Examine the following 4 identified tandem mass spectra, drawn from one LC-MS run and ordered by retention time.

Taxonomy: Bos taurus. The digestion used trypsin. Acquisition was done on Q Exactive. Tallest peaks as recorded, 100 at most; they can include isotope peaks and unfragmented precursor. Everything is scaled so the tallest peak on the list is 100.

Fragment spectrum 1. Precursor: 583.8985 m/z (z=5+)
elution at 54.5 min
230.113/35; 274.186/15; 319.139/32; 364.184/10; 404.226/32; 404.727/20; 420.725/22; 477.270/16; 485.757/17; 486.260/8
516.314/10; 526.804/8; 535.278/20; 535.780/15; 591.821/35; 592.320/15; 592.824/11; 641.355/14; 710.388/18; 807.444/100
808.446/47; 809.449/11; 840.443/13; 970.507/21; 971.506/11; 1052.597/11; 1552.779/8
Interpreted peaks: 807.44 -> y_7+, 808.45 -> y_7+ iso1, 230.11 -> b_2+, 591.82 -> b_10++, 404.23 -> y_7++, 319.14 -> internal-NGF, 970.51 -> y_8+, 535.28 -> b_9++, 404.73 -> y_7++ iso1, 710.39 -> y_6+, 485.76 -> y_8++, 592.32 -> b_10++ iso1, 535.78 -> b_9++ iso1, 274.19 -> y_2+, 641.36 -> b_11++, 809.45 -> y_7+ iso2, 592.82 -> b_10++ iso2, 971.51 -> y_8+ iso1, 516.31 -> y_4+, 486.26 -> y_8++ iso1
Candidates: {"TQPLQHHNLLVC[Carbamidomethyl]SVNGFYPGHIEVR": "highly likely"}
Matched intensity: 85% | Order not shown by the fragments: T1-Q2, P3-L9, C12-F17, G20-H21, I22-E23, V24-R25

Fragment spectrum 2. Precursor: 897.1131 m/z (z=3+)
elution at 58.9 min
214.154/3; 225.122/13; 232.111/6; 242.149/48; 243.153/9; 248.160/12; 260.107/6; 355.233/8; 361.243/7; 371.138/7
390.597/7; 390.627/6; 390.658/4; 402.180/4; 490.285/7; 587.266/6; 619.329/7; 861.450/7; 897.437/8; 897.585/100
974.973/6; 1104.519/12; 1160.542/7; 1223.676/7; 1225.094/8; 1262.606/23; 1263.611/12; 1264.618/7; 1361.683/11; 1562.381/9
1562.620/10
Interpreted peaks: 242.15 -> b_2+, 1262.61 -> y_11+, 225.12 -> b_2-NH3+, 1263.61 -> y_11+ iso1, 248.16 -> y_2+, 1361.68 -> y_12+, 243.15 -> b_2+ iso1, 355.23 -> b_3+, 1264.62 -> y_11+ iso2, 619.33 -> y_5+, 361.24 -> y_3+, 490.29 -> y_4+, 861.45 -> y_7+, 232.11 -> internal-C[Carbamidomethyl]V-CO, 260.11 -> internal-C[Carbamidomethyl]V, 402.18 -> internal-IQC[Carbamidomethyl], 214.15 -> a_2+
Candidates: {"LQIQC[Carbamidomethyl]VVEDDKVGTDQLEEEITK": "highly likely"}
Matched intensity: 49% | Order not shown by the fragments: L1-Q2, Q4-K11, G13-Q16, L17-E18, T22-K23

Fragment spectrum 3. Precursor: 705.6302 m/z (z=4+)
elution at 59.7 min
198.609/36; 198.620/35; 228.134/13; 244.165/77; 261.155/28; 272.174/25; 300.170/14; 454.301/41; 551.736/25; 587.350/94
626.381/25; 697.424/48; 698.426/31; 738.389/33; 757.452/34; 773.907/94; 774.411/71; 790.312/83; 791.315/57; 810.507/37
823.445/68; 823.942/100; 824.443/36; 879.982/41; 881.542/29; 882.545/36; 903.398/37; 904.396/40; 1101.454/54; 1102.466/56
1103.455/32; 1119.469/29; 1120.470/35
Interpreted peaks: 823.94 -> b_14++ iso1, 773.91 -> b_13++, 587.35 -> y_6+, 774.41 -> b_13++ iso1, 823.45 -> b_14++, 879.98 -> b_15++, 824.44 -> b_14++ iso2, 757.45 -> y_8+, 738.39 -> b_6+, 261.16 -> y_2+, 272.17 -> a_2+, 300.17 -> b_2+, 228.13 -> internal-GLG
Candidates: {"WLLSHTEQRPQVAVIC[Carbamidomethyl]GSGLGGLVNK": "highly likely"}
Matched intensity: 44% | Order not shown by the fragments: W1-L2, L3-T6, E7-A13, C16-S18, G19-L20, G21-V24, N25-K26
Probable co-eluting peptide: RGTDEC[Carbamidomethyl]AIESIALAATPIPK, 3+, precursor 705.04. Ions: 244.17 -> y_2+, 454.30 -> y_4+, 626.38 -> y_6+, 697.42 -> y_7+, 790.31 -> b_7+, 810.51 -> y_8+, 881.54 -> y_9+, 903.40 -> b_8+, 1119.47 -> b_10+

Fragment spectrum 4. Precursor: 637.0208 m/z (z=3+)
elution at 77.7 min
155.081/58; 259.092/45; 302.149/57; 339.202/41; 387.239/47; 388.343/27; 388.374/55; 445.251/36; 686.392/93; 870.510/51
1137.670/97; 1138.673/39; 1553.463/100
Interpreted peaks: 1137.67 -> y_11+, 686.39 -> y_6+, 155.08 -> internal-PG, 302.15 -> internal-PGF, 870.51 -> y_8+, 259.09 -> b_2+, 339.20 -> internal-PGLA, 1138.67 -> y_11+ iso1, 445.25 -> y_4+
Candidates: {"EEVPGFIPGLAILQVGNR": "highly likely"}
Matched intensity: 69% | Order not shown by the fragments: V3-I7, P8-L10, A11-I12, L13-Q14, V15-R18